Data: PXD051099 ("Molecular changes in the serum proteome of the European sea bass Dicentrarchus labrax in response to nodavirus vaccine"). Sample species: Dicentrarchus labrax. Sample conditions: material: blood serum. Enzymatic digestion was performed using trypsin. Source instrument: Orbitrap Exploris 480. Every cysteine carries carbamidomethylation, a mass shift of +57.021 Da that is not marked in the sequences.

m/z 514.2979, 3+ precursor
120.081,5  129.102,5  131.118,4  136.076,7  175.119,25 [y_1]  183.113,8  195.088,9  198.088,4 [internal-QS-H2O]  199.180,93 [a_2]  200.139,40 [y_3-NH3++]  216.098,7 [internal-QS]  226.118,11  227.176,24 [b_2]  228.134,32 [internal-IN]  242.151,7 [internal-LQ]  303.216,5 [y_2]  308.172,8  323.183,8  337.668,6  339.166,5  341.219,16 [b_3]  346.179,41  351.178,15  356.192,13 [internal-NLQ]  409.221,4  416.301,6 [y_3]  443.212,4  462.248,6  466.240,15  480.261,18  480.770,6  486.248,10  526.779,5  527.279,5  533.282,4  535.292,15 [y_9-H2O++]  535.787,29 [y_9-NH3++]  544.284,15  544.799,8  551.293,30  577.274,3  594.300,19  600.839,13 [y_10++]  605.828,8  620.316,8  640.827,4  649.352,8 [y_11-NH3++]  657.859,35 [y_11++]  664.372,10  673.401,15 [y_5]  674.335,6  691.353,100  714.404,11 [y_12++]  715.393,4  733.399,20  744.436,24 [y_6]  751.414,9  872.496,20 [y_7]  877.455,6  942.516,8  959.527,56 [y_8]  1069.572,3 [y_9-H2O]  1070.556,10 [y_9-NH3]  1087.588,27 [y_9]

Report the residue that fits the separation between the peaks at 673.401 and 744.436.
Measured gap 71.035 versus residue mass 71.037: a match to alanine (A).

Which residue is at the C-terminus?
Arginine (R)

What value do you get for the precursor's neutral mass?
Taking the proton mass 1.00728 off the m/z and then multiplying by 3 gives 1539.872 Da.

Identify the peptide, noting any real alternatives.
IINLQSQAEQLKR - 0.99
Probable co-eluting peptide: GHITAALSVPQYQR/3 at m/z 514.28, with 195.088 = b_2 | 308.172 = b_3 | 409.221 = b_4 | 466.240 = y_3 | 480.261 = b_5 | 551.293 = b_6 | 594.300 = y_4 | 691.353 = y_5 | 751.414 = b_8 | 877.455 = y_7